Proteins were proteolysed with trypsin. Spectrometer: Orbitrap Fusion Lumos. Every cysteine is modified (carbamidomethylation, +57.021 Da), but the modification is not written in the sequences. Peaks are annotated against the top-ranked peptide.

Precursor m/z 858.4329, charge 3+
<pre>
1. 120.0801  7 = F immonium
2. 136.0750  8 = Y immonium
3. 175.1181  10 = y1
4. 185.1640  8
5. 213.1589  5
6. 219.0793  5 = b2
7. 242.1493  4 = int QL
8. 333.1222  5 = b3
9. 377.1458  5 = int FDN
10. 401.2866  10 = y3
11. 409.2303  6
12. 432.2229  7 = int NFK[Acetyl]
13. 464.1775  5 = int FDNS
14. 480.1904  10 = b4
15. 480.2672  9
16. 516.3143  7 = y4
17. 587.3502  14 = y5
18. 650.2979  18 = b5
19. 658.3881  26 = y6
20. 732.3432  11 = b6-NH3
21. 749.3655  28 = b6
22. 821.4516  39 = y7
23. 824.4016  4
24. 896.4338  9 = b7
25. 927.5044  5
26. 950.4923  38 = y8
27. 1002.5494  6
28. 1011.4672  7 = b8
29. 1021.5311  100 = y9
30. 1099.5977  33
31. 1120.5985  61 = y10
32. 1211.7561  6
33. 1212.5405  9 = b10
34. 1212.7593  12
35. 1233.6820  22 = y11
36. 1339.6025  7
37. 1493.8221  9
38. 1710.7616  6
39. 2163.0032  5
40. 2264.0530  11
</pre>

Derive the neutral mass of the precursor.
2572.277 Da. Working: subtract the proton mass 1.00728 from the m/z, then multiply by 3.

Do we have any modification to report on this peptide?
Yes. Present: oxidation on M2 and acetylation on K5.

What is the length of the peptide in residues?
The peptide has 22 residues.

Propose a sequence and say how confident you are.
AM[Oxidation]NFK[Acetyl]VFDNSQLVAEYAADIIR (95%)
Probably co-isolated: VLNDDFGLVEGLMTTIHAYTGDQNTQDAPHR (4+, m/z 857.91): 213.1589 -> b2, 409.2303 -> y3, 480.2672 -> y4, 824.4016 -> y7, 1339.6025 -> y12, 1710.7616 -> y15